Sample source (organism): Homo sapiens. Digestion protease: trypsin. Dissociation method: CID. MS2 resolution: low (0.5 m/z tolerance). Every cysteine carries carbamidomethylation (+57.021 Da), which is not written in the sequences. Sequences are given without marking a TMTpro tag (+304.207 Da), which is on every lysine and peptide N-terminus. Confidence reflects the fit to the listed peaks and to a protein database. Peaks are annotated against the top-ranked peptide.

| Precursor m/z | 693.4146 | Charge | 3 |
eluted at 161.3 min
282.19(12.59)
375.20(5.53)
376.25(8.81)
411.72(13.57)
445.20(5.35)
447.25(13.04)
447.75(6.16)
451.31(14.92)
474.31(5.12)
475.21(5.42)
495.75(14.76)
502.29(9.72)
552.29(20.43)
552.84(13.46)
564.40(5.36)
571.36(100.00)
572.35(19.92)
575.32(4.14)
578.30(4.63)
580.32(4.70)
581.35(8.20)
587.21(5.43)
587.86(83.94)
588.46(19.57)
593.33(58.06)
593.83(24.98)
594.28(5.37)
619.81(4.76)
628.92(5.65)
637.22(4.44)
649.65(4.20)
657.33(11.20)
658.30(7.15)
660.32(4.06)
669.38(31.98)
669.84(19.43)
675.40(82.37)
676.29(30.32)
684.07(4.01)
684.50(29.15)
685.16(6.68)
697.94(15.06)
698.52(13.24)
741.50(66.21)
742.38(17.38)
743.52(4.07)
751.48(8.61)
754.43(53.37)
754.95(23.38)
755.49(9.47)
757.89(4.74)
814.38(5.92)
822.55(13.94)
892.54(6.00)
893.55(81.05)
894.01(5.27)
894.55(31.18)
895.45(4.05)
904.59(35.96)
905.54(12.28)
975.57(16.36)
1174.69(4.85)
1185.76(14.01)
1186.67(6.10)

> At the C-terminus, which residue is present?
Residue: arginine (R).

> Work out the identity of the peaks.
mz,ion
375.20,y3 +SLR
474.31,y4 +V
571.36,y5 +P
684.50,y6 +L
741.50,y7 +G
904.59,y8 +Y
975.57,y9 +A
1185.76,y11 +PI
593.33,y11++
628.92,y12++ +A
581.35,b2 +YL
751.48,b4 +IG
376.25,b4++
822.55,b5 +A
893.55,b6 +A
552.29,b8++ +PI
1174.69,b9 +A
587.86,b9++
669.38,b10++ +Y
697.94,b11++ +G
754.43,b12++ +L
684.07,y14-H2O++
572.35,y5 M+1
742.38,y7 M+1
905.54,y8 M+1
1186.67,y11 M+1

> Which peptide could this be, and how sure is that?
YLIGAAPIAYGLPVSLR - near certain

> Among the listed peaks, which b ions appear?
b2, b4, b5, b6, b8, b9, b10, b11 and b12.

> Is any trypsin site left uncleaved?
No missed cleavages.

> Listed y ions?
y3, y4, y5, y6, y7, y8, y9, y11 and y12.